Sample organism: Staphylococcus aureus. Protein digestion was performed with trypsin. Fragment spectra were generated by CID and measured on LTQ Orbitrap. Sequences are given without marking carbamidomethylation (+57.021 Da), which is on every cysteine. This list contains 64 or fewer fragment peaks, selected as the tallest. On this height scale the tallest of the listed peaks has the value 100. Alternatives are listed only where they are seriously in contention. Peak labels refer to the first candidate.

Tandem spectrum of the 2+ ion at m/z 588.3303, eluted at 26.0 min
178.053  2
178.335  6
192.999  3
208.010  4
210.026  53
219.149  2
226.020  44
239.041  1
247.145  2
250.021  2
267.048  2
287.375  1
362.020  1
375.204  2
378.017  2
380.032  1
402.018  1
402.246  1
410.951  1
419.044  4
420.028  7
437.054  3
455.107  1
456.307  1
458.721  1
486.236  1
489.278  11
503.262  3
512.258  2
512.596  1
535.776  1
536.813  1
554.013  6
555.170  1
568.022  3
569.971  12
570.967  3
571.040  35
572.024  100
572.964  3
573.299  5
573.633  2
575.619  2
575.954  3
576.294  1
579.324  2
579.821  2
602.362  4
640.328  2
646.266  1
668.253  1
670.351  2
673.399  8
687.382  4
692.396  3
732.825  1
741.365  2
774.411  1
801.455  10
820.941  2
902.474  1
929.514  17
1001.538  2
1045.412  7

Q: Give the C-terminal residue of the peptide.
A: Arginine, written R.

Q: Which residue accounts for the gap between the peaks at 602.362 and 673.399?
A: The gap equals 71.037 and corresponds to alanine (A), which has a residue mass of 71.037.

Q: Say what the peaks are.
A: {"y3": 402.246, "y4": 489.278, "y5": 602.362, "y6": 673.399, "y7": 801.455, "y9": 929.514, "b2": 247.145, "b4": 375.204, "b5": 503.262, "b7": 687.382, "b8": 774.411, "b9": 902.474, "b10": 1001.538, "b5-NH3": 486.236, "b7-NH3": 670.351, "a2": 219.149, "prec-H2O²⁺": 579.324, "prec-NH3²⁺": 579.821}

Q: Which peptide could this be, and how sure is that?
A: FVGAQAISQVR
Est. probability: 0.99

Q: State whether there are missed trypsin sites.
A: No.